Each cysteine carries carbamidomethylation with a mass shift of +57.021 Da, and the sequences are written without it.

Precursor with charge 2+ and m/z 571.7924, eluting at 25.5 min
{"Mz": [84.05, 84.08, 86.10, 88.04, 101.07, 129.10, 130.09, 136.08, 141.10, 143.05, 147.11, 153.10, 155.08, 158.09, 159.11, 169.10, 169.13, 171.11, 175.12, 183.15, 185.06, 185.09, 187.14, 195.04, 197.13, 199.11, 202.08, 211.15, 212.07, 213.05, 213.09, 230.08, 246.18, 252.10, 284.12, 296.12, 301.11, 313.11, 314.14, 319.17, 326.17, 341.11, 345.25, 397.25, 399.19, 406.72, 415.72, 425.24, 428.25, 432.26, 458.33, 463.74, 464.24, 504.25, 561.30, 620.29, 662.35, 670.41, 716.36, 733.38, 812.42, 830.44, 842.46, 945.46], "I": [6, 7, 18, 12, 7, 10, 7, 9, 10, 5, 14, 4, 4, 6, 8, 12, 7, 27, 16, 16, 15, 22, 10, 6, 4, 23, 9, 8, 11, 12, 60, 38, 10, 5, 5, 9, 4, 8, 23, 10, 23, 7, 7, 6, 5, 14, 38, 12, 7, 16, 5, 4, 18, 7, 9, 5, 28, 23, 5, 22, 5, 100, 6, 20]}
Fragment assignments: 147.11 (y1+ +K), 246.18 (y2+ +V), 345.25 (y3+ +V), 458.33 (y4+ +L), 670.41 (y6+ +PD), 842.46 (y8+ +GD), 230.08 (b2+ +DN), 301.11 (b3+ +A), 129.10 (y1-H2O+), 130.09 (y1-NH3+), 212.07 (b2-H2O+), 213.05 (b2-NH3+), 341.11 (b4-NH3+), 88.04 (a1+), 202.08 (a2+), 326.17 (int PDL), 425.24 (int PDLV), 84.08 (Imm-K-NH3), 86.10 (Imm-L/I)
Proposed peptide: DNAGDPDLVVK
Estimated probability: 0.99
Runners-up: n/a
Elemental formula: C48H79N13O19 | Theoretical neutral mass: 1141.5615 Da | Matched intensity: 27% | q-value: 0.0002 | From protein: Acetyl-coenzyme A synthetase (ACSS1, A0ABI7VY41) | Residues: 663-673 | Species: Felis catus | Neutral mass: 1141.570 Da | Stretches of unproven order: D1-N2, G4-D5, P6-D7

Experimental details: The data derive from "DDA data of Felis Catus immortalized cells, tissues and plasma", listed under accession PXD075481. The sample material stems from Felis catus. Experimental condition: material: brain tissue; health: healthy. Proteolytic enzyme: trypsin. The peptide ions were fragmented by HCD; the mass spectrometer was Q Exactive HF.